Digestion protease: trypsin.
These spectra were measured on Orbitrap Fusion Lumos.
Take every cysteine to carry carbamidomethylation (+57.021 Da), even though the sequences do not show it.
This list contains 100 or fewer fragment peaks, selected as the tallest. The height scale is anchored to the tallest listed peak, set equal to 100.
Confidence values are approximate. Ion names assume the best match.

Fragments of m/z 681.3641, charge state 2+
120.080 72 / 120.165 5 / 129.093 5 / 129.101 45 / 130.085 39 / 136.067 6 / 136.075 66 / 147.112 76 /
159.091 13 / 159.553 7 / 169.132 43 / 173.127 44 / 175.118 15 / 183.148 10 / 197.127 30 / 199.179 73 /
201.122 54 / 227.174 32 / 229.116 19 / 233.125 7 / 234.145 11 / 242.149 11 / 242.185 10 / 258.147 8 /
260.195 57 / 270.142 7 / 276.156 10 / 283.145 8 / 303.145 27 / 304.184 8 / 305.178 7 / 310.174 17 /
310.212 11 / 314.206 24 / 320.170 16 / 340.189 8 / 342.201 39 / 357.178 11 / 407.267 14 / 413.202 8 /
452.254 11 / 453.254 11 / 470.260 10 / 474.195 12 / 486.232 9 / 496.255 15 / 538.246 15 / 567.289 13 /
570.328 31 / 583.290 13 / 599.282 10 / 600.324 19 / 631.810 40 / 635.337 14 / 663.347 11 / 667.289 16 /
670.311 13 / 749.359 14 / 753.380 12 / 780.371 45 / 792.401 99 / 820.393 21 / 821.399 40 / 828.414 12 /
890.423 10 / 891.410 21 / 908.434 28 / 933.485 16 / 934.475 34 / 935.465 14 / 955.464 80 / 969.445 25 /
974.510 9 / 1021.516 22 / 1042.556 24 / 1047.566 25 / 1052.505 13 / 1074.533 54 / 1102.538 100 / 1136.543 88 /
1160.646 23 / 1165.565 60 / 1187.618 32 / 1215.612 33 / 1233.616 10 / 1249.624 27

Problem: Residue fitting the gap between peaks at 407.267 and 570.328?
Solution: Observed 163.061, residue mass 163.063, matched to tyrosine (Y).

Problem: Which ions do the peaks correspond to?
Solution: 147.112 y1 +K | 260.195 y2 +L | 407.267 y3 +F | 570.328 y4 +Y | 1042.556 y8 | 320.170 b2 +YR | 792.401 b6 | 955.464 b7 +Y | 1102.538 b8 +F | 1215.612 b9 +L | 129.101 y1-H2O | 130.085 y1-NH3 | 242.185 y2-H2O | 303.145 b2-NH3 | 1074.533 a8 | 1187.618 a9 | 120.080 imm F | 136.075 imm Y

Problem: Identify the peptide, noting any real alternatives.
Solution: YRPLFDYFLK
Certainty: confident
Competing matches: none in contention
Probably co-isolated: ILDLQLEFDEK/2 at m/z 681.86, with 227.174 b2 | 276.156 y2 | 342.201 b3 | 538.246 y4 | 667.289 y5 | 780.371 y6 | 908.434 y7 | 1021.516 y8 | 1136.543 y9 | 1249.624 y10